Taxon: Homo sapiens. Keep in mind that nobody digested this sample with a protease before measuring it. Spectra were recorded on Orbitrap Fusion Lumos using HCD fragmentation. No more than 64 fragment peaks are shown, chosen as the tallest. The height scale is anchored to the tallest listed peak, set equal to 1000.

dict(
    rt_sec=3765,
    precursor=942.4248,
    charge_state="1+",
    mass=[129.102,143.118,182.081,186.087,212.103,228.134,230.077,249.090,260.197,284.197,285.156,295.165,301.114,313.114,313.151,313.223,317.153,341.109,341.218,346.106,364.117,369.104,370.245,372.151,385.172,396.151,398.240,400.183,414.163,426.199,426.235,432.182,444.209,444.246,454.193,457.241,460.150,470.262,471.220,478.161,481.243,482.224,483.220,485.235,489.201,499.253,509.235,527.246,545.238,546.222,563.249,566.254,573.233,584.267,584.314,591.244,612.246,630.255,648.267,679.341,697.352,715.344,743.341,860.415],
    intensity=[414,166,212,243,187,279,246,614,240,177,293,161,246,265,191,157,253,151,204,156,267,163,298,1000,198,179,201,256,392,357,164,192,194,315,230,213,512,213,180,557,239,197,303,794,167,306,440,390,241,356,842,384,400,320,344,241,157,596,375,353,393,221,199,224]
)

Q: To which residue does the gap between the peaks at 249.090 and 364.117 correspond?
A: That is a gap of 115.027, so it matches aspartate (D) (residue mass 115.027).

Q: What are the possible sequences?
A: M(ox)TDGGLGLY (confident)

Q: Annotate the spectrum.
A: y1 = 182.08; internal GGL = 228.13; internal DGG = 230.08; b2 = 249.09; internal LGL = 284.20; internal GGLG = 285.16; y2 = 295.17; internal GLGL = 341.22; b3 = 364.12; b5-64 = 414.16; b5-18 = 460.15; b5 = 478.16; b6-64 = 527.25; a6 = 563.25; b6-18 = 573.23; b7-64 = 584.27; b6 = 591.24; b7-18 = 630.26; b7 = 648.27; b8-64 = 697.35; b8-18 = 743.34